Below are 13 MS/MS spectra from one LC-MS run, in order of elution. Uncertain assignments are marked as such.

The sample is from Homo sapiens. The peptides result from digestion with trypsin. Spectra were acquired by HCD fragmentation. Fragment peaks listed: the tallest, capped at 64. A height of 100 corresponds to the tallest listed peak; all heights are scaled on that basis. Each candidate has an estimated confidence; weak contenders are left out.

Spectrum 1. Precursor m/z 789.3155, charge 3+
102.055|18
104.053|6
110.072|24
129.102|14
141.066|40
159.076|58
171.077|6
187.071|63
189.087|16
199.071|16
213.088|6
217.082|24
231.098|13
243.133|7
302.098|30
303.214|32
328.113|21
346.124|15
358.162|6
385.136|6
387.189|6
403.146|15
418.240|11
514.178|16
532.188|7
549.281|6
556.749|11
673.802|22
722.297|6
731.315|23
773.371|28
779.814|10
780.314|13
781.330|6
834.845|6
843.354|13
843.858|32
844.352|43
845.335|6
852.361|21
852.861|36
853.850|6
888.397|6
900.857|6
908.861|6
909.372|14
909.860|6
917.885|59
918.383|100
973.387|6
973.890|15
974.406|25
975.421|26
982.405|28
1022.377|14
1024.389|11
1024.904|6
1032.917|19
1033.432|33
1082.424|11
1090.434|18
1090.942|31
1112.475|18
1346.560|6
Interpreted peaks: 918.383 y15 2+ M+1; 187.071 b2; 917.885 y15 2+; 159.076 a2; 852.861 y14 2+ M+1; 303.214 y2; 1090.942 y18 2+ M+1; 302.098 b3; 773.371 y6; 982.405 y16 2+; 975.421 y8; 217.082 int. DT; 110.072 imm H; 731.315 y12 2+; 673.802 y11 2+; 328.113 int. EDT-H2O; 852.361 y14 2+; 1032.917 y17 2+; 1090.434 y18 2+; 102.055 imm E; 514.178 b5-H2O; 199.071 int. DT-H2O; 189.087 int. DT-CO; 403.146 b4; 973.890 y16-NH3 2+; 346.124 int. EDT; 129.102 y1-H2O; 909.372 y15-NH3 2+; 843.354 y14-H2O 2+; 231.098 int. TE; 780.314 y13-NH3 2+ M+1; 556.749 y9 2+; 418.240 y3; 779.814 y13-NH3 2+; 532.188 b5; 888.397 y7; 385.136 b4-H2O; 104.053 imm M; 213.088 int. TE-H2O; 387.189 y6 2+; 549.281 y4
Leading candidate: GEDTEMQNDSFHSDSHMDRK - 99%
PTMs: none | Species: Homo sapiens

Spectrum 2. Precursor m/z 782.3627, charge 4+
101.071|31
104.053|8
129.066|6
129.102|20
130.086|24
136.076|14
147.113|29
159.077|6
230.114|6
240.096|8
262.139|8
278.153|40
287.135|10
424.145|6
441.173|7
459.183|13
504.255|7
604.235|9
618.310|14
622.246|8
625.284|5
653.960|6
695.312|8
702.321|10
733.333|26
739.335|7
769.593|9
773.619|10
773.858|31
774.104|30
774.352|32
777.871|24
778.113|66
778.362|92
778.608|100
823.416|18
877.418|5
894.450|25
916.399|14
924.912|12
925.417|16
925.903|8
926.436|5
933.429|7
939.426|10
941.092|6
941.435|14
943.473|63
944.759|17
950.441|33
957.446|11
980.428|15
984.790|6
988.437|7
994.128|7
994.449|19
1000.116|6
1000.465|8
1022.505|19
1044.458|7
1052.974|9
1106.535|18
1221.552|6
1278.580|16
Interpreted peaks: 778.608 parent-NH3 4+ M+2; 778.362 parent-NH3 4+ M+1; 778.113 parent-NH3 4+; 278.153 y2; 950.441 b23 3+; 101.071 a1; 147.113 y1; 894.450 y7; 777.871 parent-H2O 4+; 130.086 y1-NH3; 129.102 y1-H2O; 1022.505 y8; 823.416 y6; 925.417 b15 2+ M+1; 980.428 b16-NH3 2+; 136.076 imm Y; 916.399 b15-NH3 2+; 924.912 b15 2+; 702.321 b17 3+; 1052.974 b17 2+; 104.053 imm M; 240.096 b2-H2O; 994.128 b24 3+; 1044.458 b17-NH3 2+; 504.255 y4; 230.114 a2; 1000.116 y24 3+; 877.418 y7-NH3; 625.284 b10 2+
Leading candidate: QENESGYERRPLEMEQQQAYRPEMK - 90%
PTMs: none | Species: Homo sapiens

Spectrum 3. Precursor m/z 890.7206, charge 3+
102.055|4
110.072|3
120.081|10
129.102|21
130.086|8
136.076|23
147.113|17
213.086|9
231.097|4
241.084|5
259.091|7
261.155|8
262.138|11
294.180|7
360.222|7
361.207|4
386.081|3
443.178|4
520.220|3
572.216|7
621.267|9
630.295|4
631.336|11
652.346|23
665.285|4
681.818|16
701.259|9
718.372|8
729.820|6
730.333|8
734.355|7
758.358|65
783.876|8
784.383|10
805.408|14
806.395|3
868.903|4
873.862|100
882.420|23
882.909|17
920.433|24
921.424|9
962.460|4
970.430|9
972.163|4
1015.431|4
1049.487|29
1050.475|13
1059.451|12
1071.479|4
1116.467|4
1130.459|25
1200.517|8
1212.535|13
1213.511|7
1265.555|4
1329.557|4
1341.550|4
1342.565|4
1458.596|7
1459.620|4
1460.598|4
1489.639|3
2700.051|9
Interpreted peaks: 758.358 b6; 1049.487 y10; 920.433 y9; 136.076 imm Y; 129.102 y1-H2O; 147.113 y1; 805.408 y8; 1212.535 y11; 262.138 y2; 631.336 y6; 701.259 int. PDTEEE; 970.430 b8; 718.372 y7; 1200.517 b10; 130.086 y1-NH3; 1458.596 b12; 572.216 int. PDTEE; 729.820 b12 2+; 361.207 y3; 1071.479 b9; 102.055 imm E; 665.285 b11 2+; 1329.557 b11; 443.178 int. PDTE; 630.295 b5
Leading candidate: ASERWQPDTEEEYEDSSGNVVN(deam)K - 80%; else ASERWQPDTEEEYEDSSGN(deam)VVNK - 20%
Species: Homo sapiens

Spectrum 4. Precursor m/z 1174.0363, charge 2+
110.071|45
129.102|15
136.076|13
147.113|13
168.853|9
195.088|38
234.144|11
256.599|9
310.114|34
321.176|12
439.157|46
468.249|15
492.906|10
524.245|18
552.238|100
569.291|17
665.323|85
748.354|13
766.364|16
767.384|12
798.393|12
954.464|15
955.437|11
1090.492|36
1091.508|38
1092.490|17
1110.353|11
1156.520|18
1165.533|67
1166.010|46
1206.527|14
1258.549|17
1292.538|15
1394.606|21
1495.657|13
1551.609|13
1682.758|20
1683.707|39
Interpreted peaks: 552.238 b5; 665.323 b6; 1165.533 parent-NH3 2+; 439.157 b4; 110.071 imm H; 195.088 b2; 1090.492 y9; 310.114 b3; 1682.758 y15; 524.245 a5; 569.291 y5; 766.364 b7; 468.249 y4; 954.464 b9; 129.102 y1-H2O; 147.113 y1; 748.354 b7-H2O; 136.076 imm Y; 798.393 y7; 321.176 y3; 234.144 y2
Leading candidate: HGDEIITSTTSN(deam)YETQTFSSK - 95%
PTMs: deamidation on N12 | Species: Homo sapiens

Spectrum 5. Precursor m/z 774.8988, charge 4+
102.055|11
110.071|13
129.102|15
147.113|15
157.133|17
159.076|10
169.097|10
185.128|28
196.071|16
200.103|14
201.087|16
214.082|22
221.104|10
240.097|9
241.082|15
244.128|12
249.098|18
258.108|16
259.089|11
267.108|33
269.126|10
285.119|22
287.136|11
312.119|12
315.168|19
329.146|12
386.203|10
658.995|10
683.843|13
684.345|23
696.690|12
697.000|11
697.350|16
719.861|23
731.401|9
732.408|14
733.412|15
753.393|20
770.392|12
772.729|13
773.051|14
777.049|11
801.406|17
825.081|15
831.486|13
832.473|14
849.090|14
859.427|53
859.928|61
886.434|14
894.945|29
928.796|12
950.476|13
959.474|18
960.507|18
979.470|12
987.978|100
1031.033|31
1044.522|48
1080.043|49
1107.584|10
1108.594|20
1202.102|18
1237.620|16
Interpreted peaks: 1202.102 y23 2+; 1237.620 y24 2+; 129.102 y1-H2O; 147.113 y1; 849.090 y25 3+; 772.729 y22 3+; 950.476 y18-NH3 2+; 770.392 parent-H2O 4+; 102.055 imm E
Leading candidate: IYFQAASRAN(deam)GETKIDC(cam)VQVATKGAATPK - 50%; else IYFQAASRANGETKIDC(cam)VQ(deam)VATKGAATPK - 5%

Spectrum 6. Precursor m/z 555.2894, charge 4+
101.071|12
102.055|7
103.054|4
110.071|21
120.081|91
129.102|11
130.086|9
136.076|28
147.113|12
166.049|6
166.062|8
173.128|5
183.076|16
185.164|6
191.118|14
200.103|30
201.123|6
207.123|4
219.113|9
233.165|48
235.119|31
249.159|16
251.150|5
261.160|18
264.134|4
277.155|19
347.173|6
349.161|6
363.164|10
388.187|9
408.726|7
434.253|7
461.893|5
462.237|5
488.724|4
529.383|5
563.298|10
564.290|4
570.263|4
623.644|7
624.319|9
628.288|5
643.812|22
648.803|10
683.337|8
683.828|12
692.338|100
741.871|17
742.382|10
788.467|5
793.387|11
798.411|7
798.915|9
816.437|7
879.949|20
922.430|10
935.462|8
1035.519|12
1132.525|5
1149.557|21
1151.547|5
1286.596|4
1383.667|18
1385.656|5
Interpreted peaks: 692.338 y5; 120.081 imm F; 233.165 a2; 235.119 int. PH; 200.103 int. AQ; 136.076 imm Y; 643.812 y10 2+; 1149.557 y9; 110.071 imm H; 879.949 y14 2+; 277.155 int. YL; 1383.667 y11; 261.160 b2; 741.871 y12 2+; 249.159 int. YL-CO; 191.118 int. FA-CO; 147.113 y1; 1035.519 y8; 683.828 y11-NH3 2+; 101.071 imm Q; 129.102 y1-H2O; 793.387 y6; 922.430 y7; 363.164 int. AQY; 563.298 y4; 130.086 y1-NH3; 798.915 y13 2+ M+1; 219.113 int. FA; 388.187 y6-H2O 2+; 935.462 y15-NH3 2+; 683.337 y11-H2O 2+; 434.253 y3; 102.055 imm E; 798.411 y13 2+; 347.173 int. FAQ; 349.161 int. PHN; 1132.525 y9-NH3; 461.893 y11 3+; 207.123 int. PH-CO
Leading candidate: IFAQYLVPHNLETEERMK - 99%
PTMs: none | Species: Homo sapiens

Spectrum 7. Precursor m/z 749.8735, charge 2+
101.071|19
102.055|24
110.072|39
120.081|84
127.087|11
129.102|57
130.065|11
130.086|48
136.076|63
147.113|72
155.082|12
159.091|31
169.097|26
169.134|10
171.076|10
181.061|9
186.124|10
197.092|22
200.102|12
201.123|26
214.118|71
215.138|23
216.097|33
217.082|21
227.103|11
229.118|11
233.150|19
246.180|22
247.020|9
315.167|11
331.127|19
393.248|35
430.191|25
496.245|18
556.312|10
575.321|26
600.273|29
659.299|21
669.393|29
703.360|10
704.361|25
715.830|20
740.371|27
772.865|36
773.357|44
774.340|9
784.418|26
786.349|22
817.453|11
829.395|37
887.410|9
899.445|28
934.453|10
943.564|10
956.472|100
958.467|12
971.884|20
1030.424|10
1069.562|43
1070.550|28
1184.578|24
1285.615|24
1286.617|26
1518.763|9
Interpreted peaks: 956.472 y8; 120.081 imm F; 147.113 y1; 214.118 b2; 136.076 imm Y; 129.102 y1-H2O; 130.086 y1-NH3; 1069.562 y9; 393.248 y3; 216.097 int. NT; 669.393 y5; 899.445 y7; 1286.617 y11 M+1; 201.123 int. DL-CO; 784.418 y6; 430.191 b4; 1285.615 y11; 1184.578 y10; 197.092 b2-NH3; 246.180 y2; 217.082 int. TD; 229.118 int. DL; 315.167 b3; 186.124 a2; 556.312 y4
Leading candidate: VNTDLGN(deam)DLYFVK - 99%
PTMs: deamidation on N7 | Species: Homo sapiens

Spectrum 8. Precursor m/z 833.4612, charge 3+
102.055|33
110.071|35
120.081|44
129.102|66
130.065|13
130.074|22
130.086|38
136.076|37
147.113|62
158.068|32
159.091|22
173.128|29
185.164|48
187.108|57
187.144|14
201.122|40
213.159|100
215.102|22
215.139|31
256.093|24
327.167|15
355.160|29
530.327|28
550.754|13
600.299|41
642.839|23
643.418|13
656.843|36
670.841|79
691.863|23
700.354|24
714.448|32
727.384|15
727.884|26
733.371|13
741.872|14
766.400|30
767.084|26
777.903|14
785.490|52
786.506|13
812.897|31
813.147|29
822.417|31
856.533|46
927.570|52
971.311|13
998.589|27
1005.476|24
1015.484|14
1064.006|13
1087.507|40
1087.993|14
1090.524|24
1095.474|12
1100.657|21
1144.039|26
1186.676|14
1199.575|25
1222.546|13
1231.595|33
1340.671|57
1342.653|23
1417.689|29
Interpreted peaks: 129.102 y1-H2O; 147.113 y1; 785.490 y9; 927.570 y11; 856.533 y10; 600.299 b11 2+; 130.086 y1-NH3; 656.843 b12 2+; 102.055 imm E; 714.448 y8; 530.327 y6; 998.589 y12; 700.354 b13 2+; 1186.676 y14; 741.872 b14-H2O 2+; 777.903 b15-NH3 2+; 643.418 y7
Leading candidate: TKVERDIGEGNLSTAAAAALAAAAVK - 90%
PTMs: none | Species: Homo sapiens

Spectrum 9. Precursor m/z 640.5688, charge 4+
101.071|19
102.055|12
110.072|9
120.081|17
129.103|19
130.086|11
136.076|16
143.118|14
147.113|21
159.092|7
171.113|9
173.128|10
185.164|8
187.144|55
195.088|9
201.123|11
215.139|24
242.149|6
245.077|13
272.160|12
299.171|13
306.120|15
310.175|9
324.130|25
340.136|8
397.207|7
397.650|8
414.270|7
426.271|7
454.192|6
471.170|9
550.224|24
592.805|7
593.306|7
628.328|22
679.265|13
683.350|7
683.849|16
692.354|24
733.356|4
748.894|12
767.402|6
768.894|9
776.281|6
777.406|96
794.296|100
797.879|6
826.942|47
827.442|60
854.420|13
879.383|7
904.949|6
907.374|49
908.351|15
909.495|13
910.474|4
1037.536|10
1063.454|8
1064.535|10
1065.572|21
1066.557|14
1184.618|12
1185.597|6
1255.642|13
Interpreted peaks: 794.296 b7; 777.406 y13 2+; 827.442 y14 2+ M+1; 907.374 b8; 826.942 y14 2+; 324.130 b3; 692.354 y11 2+; 550.224 b5; 628.328 y10 2+; 147.113 y1; 129.103 y1-H2O; 101.071 imm Q; 120.081 imm F; 136.076 imm Y; 683.849 y11-NH3 2+; 306.120 b3-H2O; 143.118 int. GL-CO; 299.171 int. GLQ; 1255.642 y10; 679.265 b6; 245.077 int. ED; 748.894 y12 2+; 102.055 imm E; 1184.618 y9; 130.086 y1-NH3; 1037.536 y8; 310.175 y2; 768.894 y13-NH3 2+; 471.170 int. PEED; 195.088 b2; 171.113 int. GL; 110.072 imm H; 397.650 b7 2+; 340.136 b6 2+; 1063.454 b10; 593.306 y9 2+ M+1; 592.805 y9 2+; 683.350 y11-H2O 2+; 879.383 a8; 397.207 y3; 776.281 b7-H2O; 242.149 int. LQ; 454.192 b8 2+
Leading candidate: HGEPEEDIVGLQAFQERLNSYK - 99%
PTMs: none | Species: Homo sapiens

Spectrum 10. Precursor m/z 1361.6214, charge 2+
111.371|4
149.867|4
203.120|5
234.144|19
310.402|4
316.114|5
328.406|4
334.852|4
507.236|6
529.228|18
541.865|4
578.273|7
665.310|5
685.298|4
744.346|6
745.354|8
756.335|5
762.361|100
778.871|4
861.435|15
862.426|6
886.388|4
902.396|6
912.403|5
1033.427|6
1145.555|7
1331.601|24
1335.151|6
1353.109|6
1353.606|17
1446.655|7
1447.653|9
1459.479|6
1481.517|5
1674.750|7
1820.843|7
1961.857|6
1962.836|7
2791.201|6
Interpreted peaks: 762.361 y8; 1331.601 y13; 234.144 y2; 529.228 int. PSAGTD; 1353.606 parent-NH3 2+ M+1; 861.435 y9; 1447.653 y14 M+1; 1820.843 y17; 1145.555 y11; 1446.655 y14; 578.273 y6; 507.236 y5; 744.346 y8-H2O; 902.396 b8; 1353.109 parent-NH3 2+; 203.120 a2; 665.310 y7; 316.114 int. DEA; 756.335 b7-NH3
Leading candidate: VMDEANLEFLNN(deam)GEHFVPSAGTDSK - 90%
PTMs: deamidation on N12 | Species: Homo sapiens

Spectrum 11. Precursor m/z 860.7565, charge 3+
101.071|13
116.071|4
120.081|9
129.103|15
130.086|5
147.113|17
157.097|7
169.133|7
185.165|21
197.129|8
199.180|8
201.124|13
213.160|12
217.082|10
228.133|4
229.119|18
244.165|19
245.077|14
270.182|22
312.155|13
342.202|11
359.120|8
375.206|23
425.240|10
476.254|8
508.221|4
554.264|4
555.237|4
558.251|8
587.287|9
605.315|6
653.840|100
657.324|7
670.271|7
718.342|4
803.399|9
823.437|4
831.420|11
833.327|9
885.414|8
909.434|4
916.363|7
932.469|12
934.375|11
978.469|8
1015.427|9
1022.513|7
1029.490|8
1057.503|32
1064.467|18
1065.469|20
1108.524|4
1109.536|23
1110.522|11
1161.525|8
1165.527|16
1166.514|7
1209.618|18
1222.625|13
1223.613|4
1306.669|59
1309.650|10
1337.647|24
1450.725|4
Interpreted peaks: 653.840 y12 2+; 1306.669 y12; 375.206 y3; 1209.618 y11; 147.113 y1; 129.103 y1-H2O; 245.077 b2; 101.071 imm Q; 312.155 int. PVD; 934.375 b8; 217.082 a2; 1015.427 b9-H2O; 833.327 b7; 359.120 b3; 476.254 y4; 670.271 b6; 916.363 b8-H2O; 605.315 y11 2+; 130.086 y1-NH3; 555.237 b5; 823.437 y7
Leading candidate: N(deam)ENPVDYTVQIPPSTTYAITPMK - 95%
PTMs: deamidation on N1 | Species: Homo sapiens

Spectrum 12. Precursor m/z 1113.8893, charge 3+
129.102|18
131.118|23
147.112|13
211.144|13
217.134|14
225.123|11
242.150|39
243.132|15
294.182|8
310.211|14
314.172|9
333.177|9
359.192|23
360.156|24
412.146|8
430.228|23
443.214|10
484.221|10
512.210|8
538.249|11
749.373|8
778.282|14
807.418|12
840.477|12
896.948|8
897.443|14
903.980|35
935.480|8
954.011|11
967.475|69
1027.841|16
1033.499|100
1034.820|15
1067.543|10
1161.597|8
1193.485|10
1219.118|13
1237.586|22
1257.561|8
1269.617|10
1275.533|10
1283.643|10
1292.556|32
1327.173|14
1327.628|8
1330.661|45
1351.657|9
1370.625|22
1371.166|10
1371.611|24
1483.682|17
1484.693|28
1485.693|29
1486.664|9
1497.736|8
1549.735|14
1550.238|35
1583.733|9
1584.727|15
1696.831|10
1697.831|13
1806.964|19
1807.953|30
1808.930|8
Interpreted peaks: 1033.499 y29 3+; 967.475 y9; 242.150 b2; 1550.238 y29 2+ M+1; 903.980 y17 2+; 1807.953 y17 M+1; 359.192 y3; 430.228 y4; 1806.964 y17; 129.102 y1-H2O; 310.211 int. LVP; 1549.735 y29 2+; 1327.173 y25 2+; 147.112 y1; 1219.118 y23 2+; 538.249 int. PPEVD; 225.123 b2-NH3; 1283.643 y24 2+; 1269.617 y12; 749.373 y14 2+; 1497.736 y14; 1161.597 y22 2+
Leading candidate: LQPFNSSEDSTN(deam)LVPLVVESSKPPEVDAPDK - 90%
PTMs: deamidation on N12 | Species: Homo sapiens

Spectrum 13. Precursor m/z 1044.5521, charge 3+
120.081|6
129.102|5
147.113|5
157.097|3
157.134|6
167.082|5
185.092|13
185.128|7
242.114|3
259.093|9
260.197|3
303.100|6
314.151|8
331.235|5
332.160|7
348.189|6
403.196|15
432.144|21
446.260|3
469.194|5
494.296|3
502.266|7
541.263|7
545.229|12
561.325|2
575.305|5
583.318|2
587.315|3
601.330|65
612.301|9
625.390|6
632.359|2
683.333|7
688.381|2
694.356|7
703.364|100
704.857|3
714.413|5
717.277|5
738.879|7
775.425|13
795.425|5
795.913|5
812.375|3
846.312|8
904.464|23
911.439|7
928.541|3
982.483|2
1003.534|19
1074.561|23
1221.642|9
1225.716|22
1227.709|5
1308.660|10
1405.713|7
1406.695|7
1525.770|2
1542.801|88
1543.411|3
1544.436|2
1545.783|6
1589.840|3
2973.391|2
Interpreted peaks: 703.364 y13 2+; 1542.801 b13; 1074.561 y10; 904.464 y8; 1003.534 y9; 403.196 int. APSF; 185.092 int. PS; 775.425 y7; 1308.660 y12; 1221.642 y11; 314.151 int. PSF-H2O; 1405.713 y13; 185.128 int. IA; 738.879 y14 2+; 332.160 int. PSF; 694.356 y13-H2O 2+; 502.266 y9 2+; 348.189 int. LFS; 157.134 int. IA-CO; 120.081 imm F; 147.113 y1; 129.102 y1-H2O; 795.425 y15 2+; 575.305 y5; 331.235 y3; 167.082 int. PS-H2O; 157.097 int. PS-CO; 446.260 y4; 260.197 y2; 1589.840 y15; 1525.770 b13-NH3; 688.381 y6
Leading candidate: (pyro)-QLFSDKLNEINEKIAPSFAVESIEDALK - 90%
PTMs: cyclisation to pyroglutamate on the N-terminus | Species: Homo sapiens